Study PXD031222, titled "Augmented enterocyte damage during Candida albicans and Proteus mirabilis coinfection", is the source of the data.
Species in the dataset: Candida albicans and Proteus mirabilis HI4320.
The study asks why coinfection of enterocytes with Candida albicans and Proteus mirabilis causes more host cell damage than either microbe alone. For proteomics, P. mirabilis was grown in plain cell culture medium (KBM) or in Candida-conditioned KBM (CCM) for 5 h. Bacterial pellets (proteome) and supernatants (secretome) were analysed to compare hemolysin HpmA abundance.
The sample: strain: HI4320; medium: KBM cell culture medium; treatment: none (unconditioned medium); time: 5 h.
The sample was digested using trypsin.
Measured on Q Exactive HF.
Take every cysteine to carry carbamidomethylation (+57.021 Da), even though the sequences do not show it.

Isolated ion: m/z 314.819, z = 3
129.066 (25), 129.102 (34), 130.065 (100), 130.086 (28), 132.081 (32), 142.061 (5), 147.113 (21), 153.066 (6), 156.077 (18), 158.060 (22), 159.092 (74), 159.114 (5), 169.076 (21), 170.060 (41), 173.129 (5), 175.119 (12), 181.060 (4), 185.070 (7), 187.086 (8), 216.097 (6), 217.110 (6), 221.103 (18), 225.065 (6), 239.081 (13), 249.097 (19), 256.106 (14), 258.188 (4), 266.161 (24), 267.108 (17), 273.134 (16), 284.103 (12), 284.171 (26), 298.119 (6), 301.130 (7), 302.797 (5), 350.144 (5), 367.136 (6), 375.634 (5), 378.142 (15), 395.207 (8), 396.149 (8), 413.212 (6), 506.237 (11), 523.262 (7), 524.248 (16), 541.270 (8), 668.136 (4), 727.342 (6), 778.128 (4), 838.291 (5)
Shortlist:
* TNWQEHK: confident, 99%
PTMs: none; Formula: C41H59N13O13; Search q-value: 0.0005; Residues the ladder does not order: T1-N2
Fragment matches: 159.092 -> W immonium; 129.102 -> y1-18; 130.086 -> y1-17; 284.171 -> y2; 266.161 -> y2-18; 147.113 -> y1; 524.248 -> y4-17; 395.207 -> y3-18; 541.270 -> y4; 523.262 -> y4-18; 216.097 -> b2; 727.342 -> y5; 413.212 -> y3